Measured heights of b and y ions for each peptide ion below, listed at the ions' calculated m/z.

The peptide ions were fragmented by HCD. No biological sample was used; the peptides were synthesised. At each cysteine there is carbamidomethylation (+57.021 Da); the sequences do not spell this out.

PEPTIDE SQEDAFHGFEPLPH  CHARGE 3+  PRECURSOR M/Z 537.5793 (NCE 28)
```
#1 156.077/190 <y1>
#2 216.098/679 <b2>
#3 232.137/40 <y4++>
#4 253.130/999 <y2>
#5 345.140/60 <b3>
#6 366.214/20 <y3>
#7 408.170/10 <b7++>
#8 460.167/10 <b4>
#9 463.266/200 <y4>
#10 467.233/150 <y8++>
#11 510.215/20 <b9++>
#12 540.767/70 <y9++>
#13 574.736/20 <b10++>
#14 576.285/110 <y10++>
#15 592.309/30 <y5>
#16 623.262/30 <b11++>
#17 633.799/270 <y11++>
#18 698.320/899 <y12++>
#19 739.377/30 <y6>
#20 762.349/20 <y13++>
#21 796.399/140 <y7>
#22 1148.464/20 <b10>
```

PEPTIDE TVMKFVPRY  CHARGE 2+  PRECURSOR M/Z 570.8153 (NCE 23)
```
#1 182.081/290 <y1>
#2 201.123/380 <b2>
#3 332.164/120 <b3>
#4 405.237/190 <y6++>
#5 435.235/210 <y3>
#6 460.259/70 <b4>
#7 470.757/999 <y7++>
#8 480.278/100 <b8++>
#9 520.292/70 <y8++>
#10 534.303/220 <y4>
#11 607.327/80 <b5>
#12 681.372/829 <y5>
#13 706.396/90 <b6>
#14 809.467/360 <y6>
#15 940.507/460 <y7>
```

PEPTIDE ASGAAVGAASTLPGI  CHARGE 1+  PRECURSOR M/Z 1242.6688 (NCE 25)
```
#1 286.176/351 <y3>
#2 287.135/37 <b4>
#3 358.172/92 <b5>
#4 399.260/92 <y4>
#5 457.241/296 <b6>
#6 514.262/148 <b7>
#7 585.299/537 <b8>
#8 656.336/814 <b9>
#9 658.377/74 <y7>
#10 743.368/351 <b10>
#11 786.436/148 <y9>
#12 844.416/296 <b11>
#13 885.504/74 <y10>
#14 956.541/19 <y11>
#15 957.500/999 <b12>
#16 1054.553/37 <b13>
#17 1111.574/19 <b14>
```

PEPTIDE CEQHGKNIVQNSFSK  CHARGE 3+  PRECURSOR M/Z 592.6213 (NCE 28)
```
#1 147.113/310 <y1>
#2 234.145/150 <y2>
#3 290.081/240 <b2>
#4 370.661/140 <b6++>
#5 381.213/90 <y3>
#6 405.211/100 <y7++>
#7 418.139/120 <b3>
#8 427.682/330 <b7++>
#9 484.224/619 <b8++>
#10 533.759/370 <b9++>
#11 582.288/320 <y5>
#12 611.333/270 <y11++>
#13 679.862/340 <y12++>
#14 698.325/130 <b12++>
#15 710.347/999 <y6>
#16 740.314/210 <b6>
#17 743.892/120 <y13++>
#18 809.415/849 <y7>
#19 854.357/90 <b7>
#20 922.499/160 <y8>
#21 967.441/100 <b8>
```

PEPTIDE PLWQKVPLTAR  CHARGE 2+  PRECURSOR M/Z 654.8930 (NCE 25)
```
#1 175.119/70 <y1>
#2 211.144/240 <b2>
#3 246.156/30 <y2>
#4 347.204/10 <y3>
#5 397.223/230 <b3>
#6 525.282/280 <b4>
#7 532.319/20 <b9++>
#8 549.825/999 <y9++>
#9 557.341/779 <y5>
#10 606.367/240 <y10++>
#11 653.377/270 <b5>
#12 656.409/659 <y6>
#13 752.445/330 <b6>
#14 784.504/509 <y7>
#15 912.562/400 <y8>
#16 962.582/20 <b8>
#17 1098.642/210 <y9>
#18 1211.726/10 <y10>
```

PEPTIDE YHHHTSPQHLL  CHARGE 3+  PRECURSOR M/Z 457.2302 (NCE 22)
```
#1 132.102/282 <y1>
#2 245.186/217 <y2>
#3 288.127/87 <b4++>
#4 301.130/413 <b2>
#5 304.182/109 <y5++>
#6 338.651/239 <b5++>
#7 382.167/195 <b6++>
#8 438.188/109 <b3>
#9 466.751/152 <y8++>
#10 494.723/174 <b8++>
#11 535.281/565 <y9++>
#12 563.252/999 <b9++>
#13 575.247/65 <b4>
#14 603.810/217 <y10++>
#15 607.356/326 <y5>
#16 694.388/87 <y6>
#17 795.436/109 <y7>
#18 988.438/109 <b8>
```

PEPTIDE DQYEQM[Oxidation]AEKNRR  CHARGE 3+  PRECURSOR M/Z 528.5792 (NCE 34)
```
#1 175.119/50 <y1>
#2 244.093/380 <b2>
#3 287.183/30 <y4++>
#4 387.222/30 <y6++>
#5 407.156/20 <b3>
#6 460.740/40 <y7++>
#7 524.769/200 <y8++>
#8 573.358/20 <y4>
#9 589.291/400 <y9++>
#10 670.822/999 <y10++>
```

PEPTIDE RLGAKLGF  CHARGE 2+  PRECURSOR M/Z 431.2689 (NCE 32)
```
#1 166.086/509 <y1>
#2 223.108/519 <y2>
#3 263.677/30 <b5++>
#4 270.192/20 <b2>
#5 320.219/330 <b6++>
#6 327.214/30 <b3>
#7 336.192/60 <y3>
#8 348.729/260 <b7++>
#9 398.251/260 <b4>
#10 464.287/20 <y4>
#11 526.346/999 <b5>
#12 592.345/10 <y6>
#13 639.430/250 <b6>
#14 696.452/80 <b7>
#15 705.429/20 <y7>
```

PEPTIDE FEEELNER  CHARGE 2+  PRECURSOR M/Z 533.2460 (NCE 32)
```
#1 175.119/160 <y1>
#2 277.118/370 <b2>
#3 304.162/60 <y2>
#4 406.161/40 <b3>
#5 418.204/170 <y3>
#6 531.289/230 <y4>
#7 535.203/10 <b4>
#8 660.331/320 <y5>
#9 789.374/999 <y6>
#10 918.416/290 <y7>
```

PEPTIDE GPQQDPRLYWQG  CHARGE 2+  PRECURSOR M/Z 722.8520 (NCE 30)
```
#1 155.081/220 <b2>
#2 204.098/180 <y2>
#3 283.140/160 <b3>
#4 390.177/90 <y3>
#5 411.199/90 <b4>
#6 526.226/130 <b5>
#7 685.336/70 <b11++>
#8 892.464/70 <b8>
#9 919.478/999 <y7>
#10 1034.505/180 <y8>
#11 1055.527/210 <b9>
#12 1162.564/150 <y9>
#13 1241.606/130 <b10>
#14 1290.623/80 <y10>
```

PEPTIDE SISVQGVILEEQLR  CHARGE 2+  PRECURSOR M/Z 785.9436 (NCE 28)
```
#1 175.119/60 <y1>
#2 201.123/220 <b2>
#3 288.155/220 <b3>
#4 288.203/30 <y2>
#5 387.224/50 <b4>
#6 416.262/60 <y3>
#7 515.282/30 <b5>
#8 545.304/160 <y4>
#9 572.304/40 <b6>
#10 592.835/100 <y10++>
#11 642.370/40 <y11++>
#12 671.372/50 <b7>
#13 674.347/280 <y5>
#14 685.886/20 <y12++>
#15 784.456/20 <b8>
#16 787.431/480 <y6>
#17 900.515/809 <y7>
#18 999.583/200 <y8>
#19 1056.605/999 <y9>
#20 1184.663/679 <y10>
#21 1283.732/80 <y11>
#22 1370.764/210 <y12>
```

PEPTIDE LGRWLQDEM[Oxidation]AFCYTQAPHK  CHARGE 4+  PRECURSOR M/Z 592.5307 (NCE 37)
```
#1 147.113/200 <y1>
#2 171.113/70 <b2>
#3 191.116/150 <y3++>
#4 282.149/30 <y7+++>
#5 284.172/350 <y2>
#6 327.214/260 <b3>
#7 341.188/30 <y6++>
#8 381.224/999 <y3>
#9 435.235/90 <b7++>
#10 452.262/330 <y4>
#11 499.756/110 <b8++>
#12 502.735/60 <y8++>
#13 513.293/240 <b4>
#14 573.274/150 <b9++>
#15 580.320/190 <y5>
#16 608.793/50 <b10++>
#17 626.377/340 <b5>
#18 681.368/450 <y6>
#19 754.436/240 <b6>
#20 844.431/340 <y7>
#21 869.463/330 <b7>
#22 998.505/170 <b8>
#23 1004.462/290 <y8>
#24 1151.530/120 <y9>
#25 1216.578/70 <b10>
#26 1222.567/50 <y10>
```